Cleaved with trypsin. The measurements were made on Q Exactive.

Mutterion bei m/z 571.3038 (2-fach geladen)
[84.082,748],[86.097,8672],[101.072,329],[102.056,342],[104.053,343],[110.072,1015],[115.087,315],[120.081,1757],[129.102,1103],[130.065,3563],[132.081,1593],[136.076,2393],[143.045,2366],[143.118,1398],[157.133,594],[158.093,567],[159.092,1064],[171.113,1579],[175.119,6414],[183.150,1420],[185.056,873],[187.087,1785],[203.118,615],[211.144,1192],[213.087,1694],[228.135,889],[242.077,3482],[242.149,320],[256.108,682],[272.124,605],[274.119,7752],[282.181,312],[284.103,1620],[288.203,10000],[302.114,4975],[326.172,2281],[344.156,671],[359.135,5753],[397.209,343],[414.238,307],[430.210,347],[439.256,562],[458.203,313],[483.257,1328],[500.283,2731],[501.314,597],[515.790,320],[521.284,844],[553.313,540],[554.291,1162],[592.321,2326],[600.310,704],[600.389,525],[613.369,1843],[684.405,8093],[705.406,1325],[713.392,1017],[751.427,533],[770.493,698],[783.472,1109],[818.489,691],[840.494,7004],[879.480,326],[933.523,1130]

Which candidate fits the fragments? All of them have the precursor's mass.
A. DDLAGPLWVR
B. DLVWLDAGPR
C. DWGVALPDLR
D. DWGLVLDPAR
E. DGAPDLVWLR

C, sequence DWGVALPDLR.

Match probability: 99%
Fragment ions: 86.097 = imm L/I; 143.118 = internal-VA-CO; 158.093 = y1-NH3+; 159.092 = imm W; 171.113 = internal-VA; 175.119 = y1+; 183.150 = internal-LP-CO; 211.144 = internal-LP; 213.087 = internal-PD; 228.135 = internal-GVA; 274.119 = a2+; 282.181 = internal-ALP; 284.103 = b2-H2O+; 288.203 = y2+; 302.114 = b2+; 326.172 = internal-LPD; 359.135 = b3+; 397.209 = internal-ALPD; 430.210 = a4+; 439.256 = internal-LPDL; 458.203 = b4+; 483.257 = y4-NH3+; 500.283 = y4+; 613.369 = y5+; 684.405 = y6+; 783.472 = y7+; 840.494 = y8+